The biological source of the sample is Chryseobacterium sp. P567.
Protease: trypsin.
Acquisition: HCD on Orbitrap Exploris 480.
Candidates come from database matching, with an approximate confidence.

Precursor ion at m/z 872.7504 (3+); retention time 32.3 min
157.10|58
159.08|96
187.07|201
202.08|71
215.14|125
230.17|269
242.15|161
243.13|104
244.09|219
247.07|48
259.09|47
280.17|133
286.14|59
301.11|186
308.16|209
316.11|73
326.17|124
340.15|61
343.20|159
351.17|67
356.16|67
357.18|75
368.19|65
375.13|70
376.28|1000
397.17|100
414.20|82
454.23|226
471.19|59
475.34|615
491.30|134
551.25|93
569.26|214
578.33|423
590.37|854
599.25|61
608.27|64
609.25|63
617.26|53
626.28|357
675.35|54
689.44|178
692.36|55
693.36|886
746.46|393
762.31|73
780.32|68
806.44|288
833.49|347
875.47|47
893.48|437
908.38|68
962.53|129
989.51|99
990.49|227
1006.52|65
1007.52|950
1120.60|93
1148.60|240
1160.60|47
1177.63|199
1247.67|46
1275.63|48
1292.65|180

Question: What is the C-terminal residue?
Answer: That is lysine (K).

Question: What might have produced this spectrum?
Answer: ELMDQYQTC(+57.02)SLVGEESGVDVK(+229.16), very strong

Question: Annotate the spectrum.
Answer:
376.28	y1+
590.37	y3+
475.34	y2+
746.46	y5+
833.49	y6+
230.17	intact tag
1148.60	y9+
689.44	y4+
962.53	y7+
215.14	a2+
243.13	b2+
316.11	int(GEE)
762.31	b6-H2O+
375.13	int(MDQ)
780.32	b6+
908.38	b7+
356.16	b3-H2O+
599.25	b5-H2O+
471.19	b4-H2O+
286.14	int(VGE)
617.26	b5+
1247.67	y10+